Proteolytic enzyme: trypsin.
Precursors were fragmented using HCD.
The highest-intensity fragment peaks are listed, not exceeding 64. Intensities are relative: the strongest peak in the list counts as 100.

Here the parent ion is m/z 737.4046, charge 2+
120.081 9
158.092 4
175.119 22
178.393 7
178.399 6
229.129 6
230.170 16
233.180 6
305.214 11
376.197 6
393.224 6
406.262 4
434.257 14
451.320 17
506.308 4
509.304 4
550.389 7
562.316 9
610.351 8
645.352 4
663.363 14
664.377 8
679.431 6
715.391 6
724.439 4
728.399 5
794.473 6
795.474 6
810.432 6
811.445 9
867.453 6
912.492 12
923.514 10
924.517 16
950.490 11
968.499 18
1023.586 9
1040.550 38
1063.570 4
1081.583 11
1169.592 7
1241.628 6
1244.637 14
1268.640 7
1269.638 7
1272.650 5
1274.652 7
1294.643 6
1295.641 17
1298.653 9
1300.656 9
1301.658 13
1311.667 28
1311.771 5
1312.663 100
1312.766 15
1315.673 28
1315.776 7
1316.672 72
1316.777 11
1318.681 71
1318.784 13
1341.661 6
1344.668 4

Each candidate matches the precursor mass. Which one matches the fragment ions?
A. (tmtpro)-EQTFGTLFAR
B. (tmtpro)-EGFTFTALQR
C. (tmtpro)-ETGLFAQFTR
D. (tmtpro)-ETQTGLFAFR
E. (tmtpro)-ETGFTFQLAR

A, namely (tmtpro)-EQTFGTLFAR.

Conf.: 99%
Labelled peaks:
| m/z | ion |
|---|---|
| 1040.550 | y9 |
| 175.119 | y1 |
| 968.499 | b6 |
| 663.363 | b3 |
| 434.257 | b1 |
| 912.492 | y8 |
| 950.490 | b6-H2O |
| 305.214 | whole tag |
| 1081.583 | b7 |
| 120.081 | immonium F |
| 811.445 | y7 |
| 562.316 | b2 |
| 664.377 | y6 |
| 376.197 | y3-NH3 |
| 229.129 | y2-NH3 |
| 393.224 | y3 |
| 867.453 | b5 |
| 810.432 | b4 |
| 728.399 | prec-H2O^2+ |
| 406.262 | a1 |
| 158.092 | y1-NH3 |
| 506.308 | y4 |
| 1063.570 | b7-H2O |
| 645.352 | b3-H2O |